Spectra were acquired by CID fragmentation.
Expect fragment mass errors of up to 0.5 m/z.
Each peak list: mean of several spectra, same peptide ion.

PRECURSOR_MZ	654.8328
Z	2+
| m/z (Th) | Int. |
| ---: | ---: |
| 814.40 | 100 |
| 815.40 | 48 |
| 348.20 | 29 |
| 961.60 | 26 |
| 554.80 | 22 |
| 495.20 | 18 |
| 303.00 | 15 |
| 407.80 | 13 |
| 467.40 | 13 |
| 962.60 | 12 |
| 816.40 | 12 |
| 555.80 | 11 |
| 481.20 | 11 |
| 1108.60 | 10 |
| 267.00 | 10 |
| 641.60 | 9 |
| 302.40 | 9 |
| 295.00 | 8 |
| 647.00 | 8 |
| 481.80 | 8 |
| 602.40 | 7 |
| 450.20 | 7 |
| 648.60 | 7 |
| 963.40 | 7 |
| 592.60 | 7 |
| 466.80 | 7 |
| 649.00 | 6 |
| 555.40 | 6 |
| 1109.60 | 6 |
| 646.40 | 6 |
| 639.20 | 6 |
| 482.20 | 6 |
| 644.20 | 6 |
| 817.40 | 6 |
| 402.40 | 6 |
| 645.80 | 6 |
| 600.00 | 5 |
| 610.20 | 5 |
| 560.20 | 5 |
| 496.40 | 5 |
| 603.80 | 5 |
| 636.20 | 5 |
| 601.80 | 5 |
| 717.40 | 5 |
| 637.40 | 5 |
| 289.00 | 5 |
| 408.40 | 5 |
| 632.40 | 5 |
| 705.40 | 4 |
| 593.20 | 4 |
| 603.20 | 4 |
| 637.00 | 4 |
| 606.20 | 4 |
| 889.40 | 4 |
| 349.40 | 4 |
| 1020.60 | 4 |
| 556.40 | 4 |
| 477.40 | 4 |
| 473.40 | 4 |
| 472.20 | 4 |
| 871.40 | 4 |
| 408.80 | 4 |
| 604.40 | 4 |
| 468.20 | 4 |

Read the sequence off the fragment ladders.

From precursor m/z 654.8328 and charge 2+, the neutral mass comes to 1307.651 Da.

The y ladder begins at 19.018 (water plus a proton) and is read from the C-terminus:
y 402.40: +383.38 = unidentified residues
y 473.40: +71.00 = A
y 602.40: +129.00 = E
y 717.40: +115.00 = D
y 814.40: +97.00 = P
y 961.60: +147.20 = F
y 1108.60: +147.00 = F
Mass difference, last y ion to MH+: 200.06 = possibly A + E, or C + P, or L/I + S, or T + V (order not shown)

The b series is read from the N-terminus and starts from a proton (1.007):
b 348.20: +347.19 = unidentified residues
b 495.20: +147.00 = F
b 1020.60: +525.40 = unidentified residues
MH+ minus water minus the last b ion: 270.05 = possibly N + R (order not shown)

Across the two ladders, b 1020.60 to the complement of y 402.40: 113.33 = L/I

That gives [200.06 Da]FFPDEAL[270.05 Da]; these steps do not settle the rest. Leu and Ile weigh the same, so both are written L.

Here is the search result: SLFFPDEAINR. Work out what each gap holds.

SL accounts for the 200.06 gap (calc. 200.116).
NR accounts for the 270.05 gap (calc. 270.144).
Calculated mass 1307.651 Da; observed 1307.651 Da.

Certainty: 0.99
Matched peaks: 402.40 [y3 +INR], 473.40 [y4 +A], 602.40 [y5 +E], 717.40 [y6 +D], 814.40 [y7 +P], 407.80 [y7^2+], 961.60 [y8 +F], 481.20 [y8^2+], 1108.60 [y9 +F], 554.80 [y9^2+], 348.20 [b3 +SLF], 495.20 [b4 +F], 1020.60 [b9], 477.40 [b4-H2O], 889.40 [b8-H2O], 467.40 [a4], 496.40 [b4 M+1], 815.40 [y7 M+1], 962.60 [y8 M+1], 1109.60 [y9 M+1]